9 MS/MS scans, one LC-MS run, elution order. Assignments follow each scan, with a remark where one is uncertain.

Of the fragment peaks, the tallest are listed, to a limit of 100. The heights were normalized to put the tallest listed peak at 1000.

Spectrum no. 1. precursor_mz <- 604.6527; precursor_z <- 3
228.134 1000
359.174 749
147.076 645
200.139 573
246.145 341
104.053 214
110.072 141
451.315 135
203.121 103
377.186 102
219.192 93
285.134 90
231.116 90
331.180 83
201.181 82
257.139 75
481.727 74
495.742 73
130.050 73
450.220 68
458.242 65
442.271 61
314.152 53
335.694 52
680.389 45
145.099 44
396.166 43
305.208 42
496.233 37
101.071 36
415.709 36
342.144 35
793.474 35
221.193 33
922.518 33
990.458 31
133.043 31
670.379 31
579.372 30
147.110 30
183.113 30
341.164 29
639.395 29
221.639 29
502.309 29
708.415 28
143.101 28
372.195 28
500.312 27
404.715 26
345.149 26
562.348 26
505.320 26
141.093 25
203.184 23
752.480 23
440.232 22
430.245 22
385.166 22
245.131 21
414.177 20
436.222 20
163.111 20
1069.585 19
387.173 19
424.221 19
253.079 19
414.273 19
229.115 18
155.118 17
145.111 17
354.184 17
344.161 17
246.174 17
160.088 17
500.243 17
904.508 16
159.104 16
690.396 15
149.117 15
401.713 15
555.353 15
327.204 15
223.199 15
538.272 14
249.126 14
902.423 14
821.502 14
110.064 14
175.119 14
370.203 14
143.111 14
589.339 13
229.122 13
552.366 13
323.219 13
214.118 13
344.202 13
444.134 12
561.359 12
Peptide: (itraq8)-HLDC(cam)C(cam)IEQK(itraq8) picked at isotope +1 (90%)
Explained peaks: {"imm(Q)": 101.071, "imm(H)": 110.072, "imm(C(cam))": 133.043, "b1++": 221.639, "b3++": 335.694, "a1+": 414.273, "b4++": 415.709, "b1+": 442.271, "y1+": 451.315, "b2+": 555.353, "y2-NH3+": 562.348, "y2+": 579.372, "b3+": 670.379, "y3-H2O+": 690.396, "y3+": 708.415, "y4+": 821.502}

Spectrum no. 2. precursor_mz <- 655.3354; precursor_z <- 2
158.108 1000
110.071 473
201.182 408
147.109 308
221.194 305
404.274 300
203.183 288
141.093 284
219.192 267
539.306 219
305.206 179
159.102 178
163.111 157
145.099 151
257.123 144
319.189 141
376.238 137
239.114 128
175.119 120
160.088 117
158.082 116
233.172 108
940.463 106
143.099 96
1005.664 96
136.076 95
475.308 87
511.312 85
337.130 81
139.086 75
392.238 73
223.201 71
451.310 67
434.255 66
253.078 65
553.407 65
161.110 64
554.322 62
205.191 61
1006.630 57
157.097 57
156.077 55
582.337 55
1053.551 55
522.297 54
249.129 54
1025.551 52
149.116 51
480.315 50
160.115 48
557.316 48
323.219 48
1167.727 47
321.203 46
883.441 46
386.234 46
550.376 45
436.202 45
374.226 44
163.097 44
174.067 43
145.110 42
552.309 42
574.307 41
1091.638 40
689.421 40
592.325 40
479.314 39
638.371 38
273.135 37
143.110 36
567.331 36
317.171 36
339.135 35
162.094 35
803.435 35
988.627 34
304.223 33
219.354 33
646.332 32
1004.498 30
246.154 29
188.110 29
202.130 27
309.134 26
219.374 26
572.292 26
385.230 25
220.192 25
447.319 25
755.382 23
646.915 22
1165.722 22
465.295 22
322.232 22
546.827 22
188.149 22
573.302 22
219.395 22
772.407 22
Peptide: (itraq8)-EGTYQGLHT (65%)
Explained peaks: {"imm(H)": 110.071, "imm(Y)": 136.076, "y2-H2O+": 239.114, "y2+": 257.123, "b1+": 434.255, "b3-H2O+": 574.307, "b3+": 592.325, "p-H2O++": 646.332, "b4+": 755.382, "b5+": 883.441, "b6+": 940.463, "a7+": 1025.551, "b7+": 1053.551}

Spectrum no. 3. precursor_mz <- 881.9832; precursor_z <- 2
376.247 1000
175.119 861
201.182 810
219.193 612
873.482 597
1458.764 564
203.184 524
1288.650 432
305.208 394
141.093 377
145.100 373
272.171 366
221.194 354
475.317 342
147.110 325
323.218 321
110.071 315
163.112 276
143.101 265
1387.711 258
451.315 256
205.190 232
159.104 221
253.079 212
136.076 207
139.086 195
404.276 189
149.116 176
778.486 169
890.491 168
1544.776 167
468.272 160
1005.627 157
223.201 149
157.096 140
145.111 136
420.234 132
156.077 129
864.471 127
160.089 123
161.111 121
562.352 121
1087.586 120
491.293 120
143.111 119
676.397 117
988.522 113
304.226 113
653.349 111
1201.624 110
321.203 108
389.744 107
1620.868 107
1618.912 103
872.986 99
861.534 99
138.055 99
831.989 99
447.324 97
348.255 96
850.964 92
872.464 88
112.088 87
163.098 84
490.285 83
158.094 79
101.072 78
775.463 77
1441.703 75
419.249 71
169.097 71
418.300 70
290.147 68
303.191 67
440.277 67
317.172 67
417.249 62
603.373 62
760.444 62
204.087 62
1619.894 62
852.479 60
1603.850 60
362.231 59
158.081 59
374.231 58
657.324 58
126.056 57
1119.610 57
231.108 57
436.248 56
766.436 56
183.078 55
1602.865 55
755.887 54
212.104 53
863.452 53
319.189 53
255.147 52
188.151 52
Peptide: (itraq8)-AVSNVDTQQVLER (99%)
Explained peaks: {"imm(Q)": 101.072, "imm(R-NH3)": 112.088, "y1-NH3+": 158.094, "y1+": 175.119, "a1+": 348.255, "b1+": 376.247, "y3+": 417.249, "a2+": 447.324, "b2+": 475.317, "b3+": 562.352, "b4+": 676.397, "b5+": 775.463, "b6-H2O+": 872.464, "p-H2O++": 872.986, "y7+": 873.482, "b6+": 890.491, "y8+": 988.522, "y9+": 1087.586, "b8+": 1119.610, "y10+": 1201.624, "y11+": 1288.650, "y12+": 1387.711}

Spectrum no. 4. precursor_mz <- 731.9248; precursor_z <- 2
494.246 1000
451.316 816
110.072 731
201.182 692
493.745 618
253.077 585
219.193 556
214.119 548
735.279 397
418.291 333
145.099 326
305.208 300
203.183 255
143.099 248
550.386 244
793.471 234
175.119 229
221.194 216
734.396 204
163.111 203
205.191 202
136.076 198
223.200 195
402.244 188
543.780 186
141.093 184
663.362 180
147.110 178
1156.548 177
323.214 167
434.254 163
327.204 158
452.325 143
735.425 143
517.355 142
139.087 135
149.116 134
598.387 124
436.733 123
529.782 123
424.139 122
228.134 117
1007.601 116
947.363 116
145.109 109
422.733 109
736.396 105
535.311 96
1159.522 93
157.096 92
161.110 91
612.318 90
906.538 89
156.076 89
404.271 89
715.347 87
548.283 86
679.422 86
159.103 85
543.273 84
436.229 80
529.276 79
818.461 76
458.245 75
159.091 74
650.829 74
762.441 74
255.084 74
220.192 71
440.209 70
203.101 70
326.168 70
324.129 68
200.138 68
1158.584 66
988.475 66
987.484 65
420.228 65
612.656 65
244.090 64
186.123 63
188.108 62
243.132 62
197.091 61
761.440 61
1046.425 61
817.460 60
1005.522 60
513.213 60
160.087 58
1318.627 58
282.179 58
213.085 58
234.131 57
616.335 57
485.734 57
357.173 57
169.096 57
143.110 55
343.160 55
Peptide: VNLETLNEVK(itraq8) (90%)
Explained peaks: {"a2+": 186.123, "b2-NH3+": 197.091, "b2+": 214.119, "b3+": 327.204, "y1+": 451.316, "y2+": 550.386, "y3+": 679.422, "y4+": 793.471, "y6+": 1007.601}

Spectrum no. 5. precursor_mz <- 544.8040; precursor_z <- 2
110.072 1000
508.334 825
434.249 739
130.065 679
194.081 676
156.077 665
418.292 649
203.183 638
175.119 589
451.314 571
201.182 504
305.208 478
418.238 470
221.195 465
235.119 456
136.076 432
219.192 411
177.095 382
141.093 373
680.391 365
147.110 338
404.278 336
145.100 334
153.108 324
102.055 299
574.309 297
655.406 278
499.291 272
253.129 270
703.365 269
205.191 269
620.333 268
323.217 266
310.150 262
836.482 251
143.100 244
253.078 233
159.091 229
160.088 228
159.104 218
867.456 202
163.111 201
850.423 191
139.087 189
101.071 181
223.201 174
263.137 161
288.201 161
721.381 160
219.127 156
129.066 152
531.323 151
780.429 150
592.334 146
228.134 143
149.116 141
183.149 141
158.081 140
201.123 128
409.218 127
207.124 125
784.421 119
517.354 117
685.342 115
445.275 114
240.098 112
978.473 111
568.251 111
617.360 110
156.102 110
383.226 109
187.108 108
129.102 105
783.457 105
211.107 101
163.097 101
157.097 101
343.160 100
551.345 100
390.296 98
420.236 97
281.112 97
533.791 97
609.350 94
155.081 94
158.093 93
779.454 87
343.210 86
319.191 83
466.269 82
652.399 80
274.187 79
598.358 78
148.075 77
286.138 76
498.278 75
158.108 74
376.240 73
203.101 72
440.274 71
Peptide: (itraq8)-VFEVGPH (75%)
Explained peaks: {"imm(E)": 102.055, "imm(H)": 110.072, "y1+": 156.077, "y2-H2O+": 235.119, "y2+": 253.129, "y3+": 310.150, "b1+": 404.278, "y4+": 409.218, "b2+": 551.345, "a3+": 652.399, "b3+": 680.391, "b4+": 779.454, "b5+": 836.482}

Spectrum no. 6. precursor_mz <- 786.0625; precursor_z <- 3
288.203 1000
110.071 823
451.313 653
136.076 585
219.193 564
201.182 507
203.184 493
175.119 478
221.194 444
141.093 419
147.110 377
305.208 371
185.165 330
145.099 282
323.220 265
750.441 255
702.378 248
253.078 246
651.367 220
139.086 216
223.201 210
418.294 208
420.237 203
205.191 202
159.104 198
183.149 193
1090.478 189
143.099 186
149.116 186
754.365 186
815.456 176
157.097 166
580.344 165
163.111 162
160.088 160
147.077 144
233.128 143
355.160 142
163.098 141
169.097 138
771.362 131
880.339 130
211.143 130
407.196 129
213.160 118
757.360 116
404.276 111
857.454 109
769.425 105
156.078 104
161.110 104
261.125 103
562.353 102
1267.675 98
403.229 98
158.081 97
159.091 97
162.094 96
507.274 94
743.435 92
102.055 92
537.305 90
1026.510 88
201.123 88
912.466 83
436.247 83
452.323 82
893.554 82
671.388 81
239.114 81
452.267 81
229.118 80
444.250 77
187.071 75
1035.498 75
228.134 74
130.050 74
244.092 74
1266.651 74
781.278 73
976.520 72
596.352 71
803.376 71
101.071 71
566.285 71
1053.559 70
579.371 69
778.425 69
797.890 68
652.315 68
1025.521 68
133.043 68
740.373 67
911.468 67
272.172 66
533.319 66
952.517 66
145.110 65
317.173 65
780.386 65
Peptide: (itraq8)-FQAVHEDGDTHIALDDIR (99%)
Explained peaks: {"imm(Q)": 101.071, "imm(E)": 102.055, "imm(H)": 110.071, "y1+": 175.119, "y2+": 288.203, "y3+": 403.229, "b5++": 444.250, "b7++": 566.285, "b2+": 580.344, "b3+": 651.367, "b9++": 652.315, "y6+": 702.378, "b4+": 750.441, "b11++": 771.362, "p-NH3+++": 780.386, "y7+": 815.456, "b14-NH3++": 911.468, "y8+": 952.517, "y9+": 1053.559}

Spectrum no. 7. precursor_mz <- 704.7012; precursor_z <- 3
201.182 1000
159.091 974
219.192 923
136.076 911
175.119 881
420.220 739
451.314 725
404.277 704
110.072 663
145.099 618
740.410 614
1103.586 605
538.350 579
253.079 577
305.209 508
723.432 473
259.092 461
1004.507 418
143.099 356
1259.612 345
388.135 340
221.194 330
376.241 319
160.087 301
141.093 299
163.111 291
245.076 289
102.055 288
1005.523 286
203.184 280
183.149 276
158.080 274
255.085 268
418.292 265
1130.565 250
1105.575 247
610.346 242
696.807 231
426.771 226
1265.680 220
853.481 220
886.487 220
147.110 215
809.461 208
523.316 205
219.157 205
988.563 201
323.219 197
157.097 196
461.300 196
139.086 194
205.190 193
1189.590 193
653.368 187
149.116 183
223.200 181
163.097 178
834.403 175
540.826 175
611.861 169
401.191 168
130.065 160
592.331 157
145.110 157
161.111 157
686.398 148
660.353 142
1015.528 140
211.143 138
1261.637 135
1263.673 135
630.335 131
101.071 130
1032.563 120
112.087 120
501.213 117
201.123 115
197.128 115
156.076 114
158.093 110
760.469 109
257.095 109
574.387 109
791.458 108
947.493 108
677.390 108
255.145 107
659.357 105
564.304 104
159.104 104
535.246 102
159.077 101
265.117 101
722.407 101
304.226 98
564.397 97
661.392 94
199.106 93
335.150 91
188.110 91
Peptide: (itraq8)-AFSLYEDEISDSK(itraq8) (99%)
Explained peaks: {"imm(E)": 102.055, "imm(Y)": 136.076, "tag ion": 305.209, "b1+": 376.241, "y1+": 451.314, "b2+": 523.316, "y2+": 538.350, "b3-H2O+": 592.331, "b3+": 610.346, "y3+": 653.368, "y4-H2O+": 722.407, "b4+": 723.432, "y4+": 740.410, "y5+": 853.481, "b5+": 886.487, "b6+": 1015.528, "b7+": 1130.565, "b8+": 1259.612}

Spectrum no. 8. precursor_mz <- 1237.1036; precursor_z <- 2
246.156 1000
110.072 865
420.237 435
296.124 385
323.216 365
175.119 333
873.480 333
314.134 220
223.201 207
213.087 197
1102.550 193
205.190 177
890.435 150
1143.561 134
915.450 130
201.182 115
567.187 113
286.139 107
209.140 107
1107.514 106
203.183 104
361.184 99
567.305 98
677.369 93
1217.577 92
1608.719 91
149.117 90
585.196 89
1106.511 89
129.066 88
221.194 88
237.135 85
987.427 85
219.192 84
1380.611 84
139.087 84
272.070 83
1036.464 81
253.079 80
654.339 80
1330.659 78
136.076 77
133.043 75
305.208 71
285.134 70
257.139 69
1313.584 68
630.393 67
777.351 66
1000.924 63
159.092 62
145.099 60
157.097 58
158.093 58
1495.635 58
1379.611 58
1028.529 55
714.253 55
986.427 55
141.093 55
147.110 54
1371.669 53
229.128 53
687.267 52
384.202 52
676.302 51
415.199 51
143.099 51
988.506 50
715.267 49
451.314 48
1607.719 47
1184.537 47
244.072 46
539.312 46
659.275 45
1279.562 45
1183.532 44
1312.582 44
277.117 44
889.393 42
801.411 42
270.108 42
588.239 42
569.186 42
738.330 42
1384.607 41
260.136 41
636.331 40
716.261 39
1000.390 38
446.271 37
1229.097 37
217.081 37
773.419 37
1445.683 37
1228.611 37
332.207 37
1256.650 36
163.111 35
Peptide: (itraq8)-DFSFNIDIN(deam)NN(deam)GGEALATVR (99%)
Explained peaks: {"y1-NH3+": 158.093, "y1+": 175.119, "b1+": 420.237, "y4+": 446.271, "a2+": 539.312, "b2+": 567.305, "y6+": 630.393, "b3-H2O+": 636.331, "b3+": 654.339, "b4+": 801.411, "y9+": 873.480, "b5+": 915.450, "y10+": 988.506, "b6+": 1028.529, "y11+": 1102.550, "b7+": 1143.561, "y12+": 1217.577, "p-NH3++": 1228.611, "b8+": 1256.650, "y13+": 1330.659, "b9+": 1371.669, "y14+": 1445.683}

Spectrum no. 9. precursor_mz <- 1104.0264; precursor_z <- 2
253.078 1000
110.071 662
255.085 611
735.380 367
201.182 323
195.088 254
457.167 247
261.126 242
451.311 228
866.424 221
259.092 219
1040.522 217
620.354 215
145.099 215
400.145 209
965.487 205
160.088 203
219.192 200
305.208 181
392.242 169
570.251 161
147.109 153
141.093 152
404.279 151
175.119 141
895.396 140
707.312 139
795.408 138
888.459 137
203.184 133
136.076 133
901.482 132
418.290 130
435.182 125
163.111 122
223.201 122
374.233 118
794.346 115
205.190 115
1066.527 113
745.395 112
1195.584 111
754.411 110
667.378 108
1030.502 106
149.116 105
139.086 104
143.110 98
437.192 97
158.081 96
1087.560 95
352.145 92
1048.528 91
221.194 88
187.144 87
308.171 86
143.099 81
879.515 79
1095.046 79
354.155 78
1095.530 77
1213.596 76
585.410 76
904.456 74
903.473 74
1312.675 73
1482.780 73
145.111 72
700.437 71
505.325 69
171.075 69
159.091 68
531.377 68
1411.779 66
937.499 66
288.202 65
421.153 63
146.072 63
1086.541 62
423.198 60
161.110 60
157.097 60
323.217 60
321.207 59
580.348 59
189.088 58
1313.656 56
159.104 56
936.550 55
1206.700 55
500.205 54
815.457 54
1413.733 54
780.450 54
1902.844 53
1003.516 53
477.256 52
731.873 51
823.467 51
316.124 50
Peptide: (itraq8)-SLDDMVTFVTSHLGHDE (99%)
Explained peaks: {"imm(H)": 110.071, "internal HLG": 308.171, "b1+": 392.242, "y3+": 400.145, "internal LGHD": 423.198, "y4+": 457.167, "b2+": 505.325, "y5+": 570.251, "b3+": 620.354, "y6+": 707.312, "b4+": 735.380, "y7+": 794.346, "b5+": 866.424, "y8+": 895.396, "b14++": 904.456, "a6+": 937.499, "b6+": 965.487, "b16++": 1030.502, "b7-H2O+": 1048.528, "b7+": 1066.527, "p-H2O++": 1095.046, "p-NH3++": 1095.530, "b8-H2O+": 1195.584, "b8+": 1213.596, "b9+": 1312.675, "b10+": 1413.733}

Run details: The sample derives from Penaeus vannamei. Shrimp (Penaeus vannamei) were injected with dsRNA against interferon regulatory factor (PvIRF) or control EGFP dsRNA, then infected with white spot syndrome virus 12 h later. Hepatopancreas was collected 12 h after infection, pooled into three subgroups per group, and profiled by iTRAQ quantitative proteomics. Conditions of this sample: material: hepatopancreas; treatment: white spot syndrome virus infection; time: 12 h post infection. Digestion protease: trypsin. Acquired on Q Exactive HF.